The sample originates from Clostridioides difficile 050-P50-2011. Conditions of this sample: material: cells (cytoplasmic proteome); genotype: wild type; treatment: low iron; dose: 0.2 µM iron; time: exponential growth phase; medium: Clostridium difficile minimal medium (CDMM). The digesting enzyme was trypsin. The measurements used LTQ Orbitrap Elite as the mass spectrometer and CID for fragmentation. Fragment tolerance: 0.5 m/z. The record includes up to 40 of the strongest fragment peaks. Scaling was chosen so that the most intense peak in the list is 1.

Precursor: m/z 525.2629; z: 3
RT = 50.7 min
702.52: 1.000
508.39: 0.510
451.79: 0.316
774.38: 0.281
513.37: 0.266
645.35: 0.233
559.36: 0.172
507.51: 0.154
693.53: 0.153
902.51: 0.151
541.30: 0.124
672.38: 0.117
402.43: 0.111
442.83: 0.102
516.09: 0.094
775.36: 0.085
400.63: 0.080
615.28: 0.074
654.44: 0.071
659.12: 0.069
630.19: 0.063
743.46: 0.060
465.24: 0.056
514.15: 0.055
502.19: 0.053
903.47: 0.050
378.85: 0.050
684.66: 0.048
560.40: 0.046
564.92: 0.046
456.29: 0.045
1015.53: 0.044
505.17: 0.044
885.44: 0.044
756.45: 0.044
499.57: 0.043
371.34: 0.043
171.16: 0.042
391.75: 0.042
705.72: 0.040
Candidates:
  GISSTIIQEN(deam)GYYK 90%
Precursor mass error: -0.2 ppm | Intensity explained: 82% | Cleavages seen: 8 of 13 | Residues the ladder does not order: G1-I2, N10-K14
Peak annotations:
702.52: 1.000 "y12^2"
508.39: 0.510 "y8^2"
451.79: 0.316 "y7^2"
774.38: 0.281 "y6"
513.37: 0.266 "y4-NH3"
645.35: 0.233 "y5"
559.36: 0.172 "b6"
507.51: 0.154 "n/a"
693.53: 0.153 "y12-H2O^2"
902.51: 0.151 "y7"
541.30: 0.124 "b6-H2O"
672.38: 0.117 "b7"
402.43: 0.111 "n/a"
442.83: 0.102 "y7-H2O^2"
516.09: 0.094 "n/a"
775.36: 0.085 "y6 iso1"
400.63: 0.080 "b8^2"
615.28: 0.074 "y10^2"
654.44: 0.071 "b7-H2O"
659.12: 0.069 "y11^2"
630.19: 0.063 "n/a"
743.46: 0.060 "n/a"
465.24: 0.056 "b9^2"
514.15: 0.055 "n/a"
502.19: 0.053 "n/a"
903.47: 0.050 "y7 iso1"
378.85: 0.050 "n/a"
684.66: 0.048 "n/a"
560.40: 0.046 "b6 iso1"
564.92: 0.046 "y9^2"
456.29: 0.045 "n/a"
1015.53: 0.044 "y8"
505.17: 0.044 "n/a"
885.44: 0.044 "y7-NH3"
756.45: 0.044 "y6-H2O"
499.57: 0.043 "n/a"
371.34: 0.043 "n/a"
171.16: 0.042 "b2"
391.75: 0.042 "b8-H2O^2"
705.72: 0.040 "n/a"